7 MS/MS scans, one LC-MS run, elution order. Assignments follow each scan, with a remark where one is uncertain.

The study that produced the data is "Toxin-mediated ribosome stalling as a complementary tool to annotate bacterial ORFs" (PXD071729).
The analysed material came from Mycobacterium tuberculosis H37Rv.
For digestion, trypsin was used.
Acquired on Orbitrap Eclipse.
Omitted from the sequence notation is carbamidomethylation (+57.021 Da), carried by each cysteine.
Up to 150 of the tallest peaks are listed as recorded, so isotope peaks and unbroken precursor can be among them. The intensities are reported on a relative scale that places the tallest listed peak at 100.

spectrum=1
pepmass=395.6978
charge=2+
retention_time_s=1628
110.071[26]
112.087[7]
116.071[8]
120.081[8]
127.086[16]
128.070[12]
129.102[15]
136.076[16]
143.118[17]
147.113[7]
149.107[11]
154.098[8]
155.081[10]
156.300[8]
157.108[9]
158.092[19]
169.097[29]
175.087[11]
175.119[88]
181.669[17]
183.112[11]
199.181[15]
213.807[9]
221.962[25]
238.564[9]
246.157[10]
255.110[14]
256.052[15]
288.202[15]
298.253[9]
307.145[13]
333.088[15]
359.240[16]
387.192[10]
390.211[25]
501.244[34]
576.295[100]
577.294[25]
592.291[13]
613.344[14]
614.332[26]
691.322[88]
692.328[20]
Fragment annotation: [(112.087, "imm R-NH3"), (157.108, "y1-H2O"), (158.092, "y1-NH3"), (175.119, "y1"), (246.157, "y2"), (333.088, "internal DGC"), (359.240, "y3"), (576.295, "y5"), (577.294, "y5 isotope"), (691.322, "y6"), (692.328, "y6 isotope")]
Potential peptides:
* VDGCLAR (confidence 0.90)
Calculated mass: 789.3803 Da
Share of listed intensity explained: 45%
Bonds covered: 5 of 6
Taxon: Mycobacterium tuberculosis

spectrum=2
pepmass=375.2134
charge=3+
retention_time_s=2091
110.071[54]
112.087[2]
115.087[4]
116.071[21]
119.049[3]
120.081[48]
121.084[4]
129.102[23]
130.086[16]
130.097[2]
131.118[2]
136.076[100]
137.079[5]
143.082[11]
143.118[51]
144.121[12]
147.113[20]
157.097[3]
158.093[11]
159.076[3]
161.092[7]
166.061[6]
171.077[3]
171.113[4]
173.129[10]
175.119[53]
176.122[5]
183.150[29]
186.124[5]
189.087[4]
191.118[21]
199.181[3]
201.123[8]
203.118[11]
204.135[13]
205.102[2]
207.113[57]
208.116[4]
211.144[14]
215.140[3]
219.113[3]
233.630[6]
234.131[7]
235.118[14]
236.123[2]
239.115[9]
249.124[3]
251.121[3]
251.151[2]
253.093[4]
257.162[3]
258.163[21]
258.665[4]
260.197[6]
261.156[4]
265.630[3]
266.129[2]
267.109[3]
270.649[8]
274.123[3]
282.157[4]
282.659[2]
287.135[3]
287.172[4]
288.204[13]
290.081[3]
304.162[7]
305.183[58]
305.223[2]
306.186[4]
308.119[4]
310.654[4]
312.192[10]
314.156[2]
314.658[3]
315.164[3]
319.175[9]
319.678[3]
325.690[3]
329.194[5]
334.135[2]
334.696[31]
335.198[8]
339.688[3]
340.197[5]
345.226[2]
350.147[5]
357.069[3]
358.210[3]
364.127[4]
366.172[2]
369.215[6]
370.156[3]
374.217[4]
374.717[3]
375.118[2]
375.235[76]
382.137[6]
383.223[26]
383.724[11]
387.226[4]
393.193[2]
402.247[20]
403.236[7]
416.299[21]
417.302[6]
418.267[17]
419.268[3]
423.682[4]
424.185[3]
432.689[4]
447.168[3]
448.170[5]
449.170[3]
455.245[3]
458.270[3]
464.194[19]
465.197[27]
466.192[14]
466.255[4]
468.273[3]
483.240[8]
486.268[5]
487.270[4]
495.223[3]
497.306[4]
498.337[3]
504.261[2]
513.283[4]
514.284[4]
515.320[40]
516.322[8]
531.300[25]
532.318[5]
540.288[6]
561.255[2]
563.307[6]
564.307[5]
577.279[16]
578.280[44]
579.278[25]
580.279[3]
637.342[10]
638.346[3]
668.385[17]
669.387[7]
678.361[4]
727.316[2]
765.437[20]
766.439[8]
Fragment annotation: [(110.071, "imm H"), (112.087, "imm R-NH3"), (129.102, "y1-H2O"), (130.086, "y1-NH3"), (147.113, "y1"), (161.092, "a2"), (171.077, "b2-H2O"), (189.087, "b2"), (257.162, "y4-H2O++"), (325.690, "y5-H2O++"), (334.696, "y5++"), (335.198, "y5++ isotope"), (383.223, "y6++"), (383.724, "y6++ isotope"), (416.299, "y3"), (417.302, "y3 isotope"), (468.273, "y8++"), (668.385, "y5"), (669.387, "y5 isotope"), (765.437, "y6"), (766.439, "y6 isotope")]
Potential peptides:
* STGLPHDLRK (confidence 0.40)
* none of these (confidence 0.60)

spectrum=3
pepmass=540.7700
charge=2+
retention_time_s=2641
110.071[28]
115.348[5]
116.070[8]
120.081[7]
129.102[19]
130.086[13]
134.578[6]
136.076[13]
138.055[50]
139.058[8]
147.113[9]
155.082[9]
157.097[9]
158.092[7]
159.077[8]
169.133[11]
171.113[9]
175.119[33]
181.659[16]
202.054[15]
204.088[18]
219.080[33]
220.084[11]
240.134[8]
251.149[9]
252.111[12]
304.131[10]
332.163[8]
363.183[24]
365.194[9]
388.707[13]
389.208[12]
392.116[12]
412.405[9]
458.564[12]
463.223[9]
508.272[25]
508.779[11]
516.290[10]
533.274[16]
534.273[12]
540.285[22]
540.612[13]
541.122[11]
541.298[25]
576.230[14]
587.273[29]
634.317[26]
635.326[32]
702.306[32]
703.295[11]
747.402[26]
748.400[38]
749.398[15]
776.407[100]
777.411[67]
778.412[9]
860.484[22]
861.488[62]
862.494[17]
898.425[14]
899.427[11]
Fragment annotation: -
Potential peptides: not identified

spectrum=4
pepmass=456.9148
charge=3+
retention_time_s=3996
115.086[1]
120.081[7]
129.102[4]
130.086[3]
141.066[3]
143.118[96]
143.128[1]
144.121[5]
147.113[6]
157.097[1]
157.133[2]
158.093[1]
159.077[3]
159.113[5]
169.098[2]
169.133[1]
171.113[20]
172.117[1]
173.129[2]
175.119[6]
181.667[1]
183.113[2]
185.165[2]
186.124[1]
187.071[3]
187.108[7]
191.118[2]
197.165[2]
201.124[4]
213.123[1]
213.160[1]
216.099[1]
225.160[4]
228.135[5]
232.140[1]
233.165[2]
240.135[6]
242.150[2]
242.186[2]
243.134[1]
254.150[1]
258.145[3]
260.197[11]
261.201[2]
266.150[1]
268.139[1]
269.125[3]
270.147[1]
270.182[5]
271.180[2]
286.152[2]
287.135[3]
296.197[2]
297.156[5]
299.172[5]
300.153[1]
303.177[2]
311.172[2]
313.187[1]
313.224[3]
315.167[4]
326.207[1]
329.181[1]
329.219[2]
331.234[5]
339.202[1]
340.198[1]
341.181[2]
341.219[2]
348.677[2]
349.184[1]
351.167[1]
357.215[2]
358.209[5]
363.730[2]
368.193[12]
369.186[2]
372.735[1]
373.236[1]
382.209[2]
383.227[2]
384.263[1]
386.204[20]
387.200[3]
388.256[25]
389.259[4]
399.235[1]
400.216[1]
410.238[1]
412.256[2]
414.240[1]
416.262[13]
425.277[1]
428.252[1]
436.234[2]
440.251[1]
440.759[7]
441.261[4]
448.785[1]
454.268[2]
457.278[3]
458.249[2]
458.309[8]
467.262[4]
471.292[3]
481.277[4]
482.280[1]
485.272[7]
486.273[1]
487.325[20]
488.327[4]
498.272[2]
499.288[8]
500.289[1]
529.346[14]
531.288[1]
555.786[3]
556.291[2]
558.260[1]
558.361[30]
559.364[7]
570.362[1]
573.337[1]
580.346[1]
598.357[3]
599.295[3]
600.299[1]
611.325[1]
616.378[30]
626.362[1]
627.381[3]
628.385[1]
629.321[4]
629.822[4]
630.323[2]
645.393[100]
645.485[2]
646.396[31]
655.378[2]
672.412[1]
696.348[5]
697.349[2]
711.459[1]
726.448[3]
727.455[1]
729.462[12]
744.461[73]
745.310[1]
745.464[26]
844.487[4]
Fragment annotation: [(158.093, "y1-NH3"), (169.098, "b2"), (175.119, "y1"), (266.150, "y4++"), (286.152, "y2-NH3"), (303.177, "y2"), (399.235, "y3-NH3"), (410.238, "b4"), (416.262, "y3"), (481.277, "b5"), (482.280, "b5 isotope"), (531.288, "y4")]
Potential peptides:
* APLQAM[Oxidation]LPDLQR (confidence 0.45)
* none of these (confidence 0.55)
Probable co-eluting peptide: GIVSAVGAIK (2+, m/z 457.79): y1 147.113, b2 171.113, y2 260.197, b3 270.182, y3 331.234, b4 357.215, y4 388.256, b5 428.252, y5 487.325, y6 558.361, y7 645.393, b8 655.378, y8 744.461

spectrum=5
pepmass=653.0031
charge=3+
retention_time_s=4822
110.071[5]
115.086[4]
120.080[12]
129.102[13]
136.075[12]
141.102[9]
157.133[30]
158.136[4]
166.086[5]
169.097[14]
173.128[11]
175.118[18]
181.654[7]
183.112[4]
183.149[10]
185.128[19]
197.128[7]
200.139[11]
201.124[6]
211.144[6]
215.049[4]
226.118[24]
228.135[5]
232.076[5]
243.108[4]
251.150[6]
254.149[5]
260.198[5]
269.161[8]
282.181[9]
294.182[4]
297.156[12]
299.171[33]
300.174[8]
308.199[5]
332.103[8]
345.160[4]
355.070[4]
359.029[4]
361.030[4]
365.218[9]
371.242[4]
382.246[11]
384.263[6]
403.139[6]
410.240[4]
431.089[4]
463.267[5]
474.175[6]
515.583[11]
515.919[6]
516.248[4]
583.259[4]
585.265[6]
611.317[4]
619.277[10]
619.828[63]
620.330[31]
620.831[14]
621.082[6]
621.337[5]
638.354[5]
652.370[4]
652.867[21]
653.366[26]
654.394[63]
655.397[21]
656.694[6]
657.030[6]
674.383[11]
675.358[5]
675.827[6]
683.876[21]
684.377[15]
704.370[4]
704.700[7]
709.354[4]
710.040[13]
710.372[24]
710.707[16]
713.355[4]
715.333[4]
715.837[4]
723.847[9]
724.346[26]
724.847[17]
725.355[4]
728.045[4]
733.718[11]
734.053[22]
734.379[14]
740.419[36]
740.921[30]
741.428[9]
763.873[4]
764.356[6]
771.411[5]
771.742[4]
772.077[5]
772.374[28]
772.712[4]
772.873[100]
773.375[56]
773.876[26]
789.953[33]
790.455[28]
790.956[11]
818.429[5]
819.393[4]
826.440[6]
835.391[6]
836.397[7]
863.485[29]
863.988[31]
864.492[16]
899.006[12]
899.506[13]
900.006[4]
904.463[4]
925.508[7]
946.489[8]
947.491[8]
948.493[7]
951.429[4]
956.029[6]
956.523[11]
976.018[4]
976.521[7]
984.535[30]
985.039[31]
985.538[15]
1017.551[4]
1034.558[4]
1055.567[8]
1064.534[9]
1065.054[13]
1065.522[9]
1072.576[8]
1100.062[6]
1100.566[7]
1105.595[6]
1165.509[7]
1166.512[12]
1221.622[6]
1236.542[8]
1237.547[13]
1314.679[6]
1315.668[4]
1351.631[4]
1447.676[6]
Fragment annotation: -
Potential peptides: unidentified
Part of the spectrum fits: ALNIPPLATNDCHYVTR (3+, m/z 652.33): y1 175.118, b2 185.128, b3 299.171, y5 675.358, y6 835.391, y9 1165.509, y10 1236.542

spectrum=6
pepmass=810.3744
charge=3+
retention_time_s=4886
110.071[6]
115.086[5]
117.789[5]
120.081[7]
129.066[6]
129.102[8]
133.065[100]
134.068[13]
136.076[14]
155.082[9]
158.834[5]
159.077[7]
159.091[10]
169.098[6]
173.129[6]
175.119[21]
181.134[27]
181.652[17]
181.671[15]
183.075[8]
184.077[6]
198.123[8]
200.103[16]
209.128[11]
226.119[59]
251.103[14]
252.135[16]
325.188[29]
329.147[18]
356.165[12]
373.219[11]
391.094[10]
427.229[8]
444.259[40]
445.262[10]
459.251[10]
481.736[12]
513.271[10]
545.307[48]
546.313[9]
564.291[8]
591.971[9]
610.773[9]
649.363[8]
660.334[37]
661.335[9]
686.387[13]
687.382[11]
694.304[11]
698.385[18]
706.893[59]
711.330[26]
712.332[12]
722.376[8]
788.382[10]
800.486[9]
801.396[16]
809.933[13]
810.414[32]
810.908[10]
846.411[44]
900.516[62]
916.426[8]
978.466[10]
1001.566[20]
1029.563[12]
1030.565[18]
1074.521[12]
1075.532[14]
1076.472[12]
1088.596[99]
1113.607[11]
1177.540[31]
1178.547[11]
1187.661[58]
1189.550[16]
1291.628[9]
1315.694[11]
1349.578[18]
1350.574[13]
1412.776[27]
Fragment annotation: -
Potential peptides: none found
Part of the spectrum fits: QGHLGAM[Oxidation]PATVCDDLWDTPATR (3+, m/z 810.04): y1 175.119, y4 444.259, y5 545.307, b6 564.291, y6 660.334, b7 711.330, y7 846.411, y9 1074.521, y10 1189.550, y11 1349.578

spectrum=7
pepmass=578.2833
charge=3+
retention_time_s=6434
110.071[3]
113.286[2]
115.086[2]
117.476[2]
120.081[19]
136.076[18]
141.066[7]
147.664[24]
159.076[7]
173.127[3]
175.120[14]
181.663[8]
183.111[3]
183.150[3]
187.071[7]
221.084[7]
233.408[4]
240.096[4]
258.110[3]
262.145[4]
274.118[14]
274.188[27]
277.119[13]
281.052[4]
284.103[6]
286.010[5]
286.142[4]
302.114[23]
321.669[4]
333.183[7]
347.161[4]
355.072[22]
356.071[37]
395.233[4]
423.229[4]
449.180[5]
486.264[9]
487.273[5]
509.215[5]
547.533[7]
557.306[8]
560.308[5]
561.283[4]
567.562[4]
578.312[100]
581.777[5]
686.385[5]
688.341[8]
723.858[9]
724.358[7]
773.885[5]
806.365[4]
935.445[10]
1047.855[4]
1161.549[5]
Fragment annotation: -
Potential peptides: no peptide assigned